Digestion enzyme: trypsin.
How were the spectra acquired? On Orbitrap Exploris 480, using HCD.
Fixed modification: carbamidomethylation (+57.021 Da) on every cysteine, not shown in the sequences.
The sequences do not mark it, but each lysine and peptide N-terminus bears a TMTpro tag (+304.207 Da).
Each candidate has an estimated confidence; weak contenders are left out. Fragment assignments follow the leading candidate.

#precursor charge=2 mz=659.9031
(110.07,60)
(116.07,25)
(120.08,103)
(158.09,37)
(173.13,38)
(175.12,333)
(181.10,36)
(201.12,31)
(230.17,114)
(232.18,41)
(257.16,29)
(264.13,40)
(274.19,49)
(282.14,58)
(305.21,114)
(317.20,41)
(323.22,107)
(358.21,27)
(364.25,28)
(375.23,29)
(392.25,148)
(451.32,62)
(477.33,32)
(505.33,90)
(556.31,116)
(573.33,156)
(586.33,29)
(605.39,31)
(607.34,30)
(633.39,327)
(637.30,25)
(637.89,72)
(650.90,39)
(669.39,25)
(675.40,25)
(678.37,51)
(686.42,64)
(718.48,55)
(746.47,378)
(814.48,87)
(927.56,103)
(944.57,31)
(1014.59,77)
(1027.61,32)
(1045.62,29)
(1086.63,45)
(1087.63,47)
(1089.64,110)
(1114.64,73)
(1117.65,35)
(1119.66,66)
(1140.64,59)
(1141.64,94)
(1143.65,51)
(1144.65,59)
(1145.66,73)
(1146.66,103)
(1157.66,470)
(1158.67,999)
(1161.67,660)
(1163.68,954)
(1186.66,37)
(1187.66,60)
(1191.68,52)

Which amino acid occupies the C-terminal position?
Arginine [R].

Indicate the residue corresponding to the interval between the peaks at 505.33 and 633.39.
They sit 128.06 apart, and that matches glutamine (Q) (residue mass 128.06).

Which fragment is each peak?
746.47 = b4, 175.12 = y1, 633.39 = b3, 573.33 = y5, 392.25 = b1, 556.31 = y5-NH3, 305.21 = intact tag, 927.56 = y8, 505.33 = b2, 814.48 = y7, 686.42 = y6, 718.48 = a4, 274.19 = y2, 650.90 = parent-H2O^2+, 158.09 = y1-NH3, 477.33 = a2, 1027.61 = b7-H2O, 944.57 = b6, 605.39 = a3, 1045.62 = b7, 375.23 = y3, 257.16 = y2-NH3, 364.25 = a1, 358.21 = y3-NH3, 669.39 = y6-NH3

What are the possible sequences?
SIQLPTTVR [99%]

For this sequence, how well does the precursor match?
We calculate m/z 659.9043, so the error is -1.9 ppm.

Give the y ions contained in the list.
y1, y2, y3, y5, y6, y7 and y8.

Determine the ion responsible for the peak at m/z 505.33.
The ion observed at m/z 505.33 is b2. It represents the first 2 residues (SI), charge 1+.

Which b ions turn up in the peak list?
b1, b2, b3, b4, b6 and b7.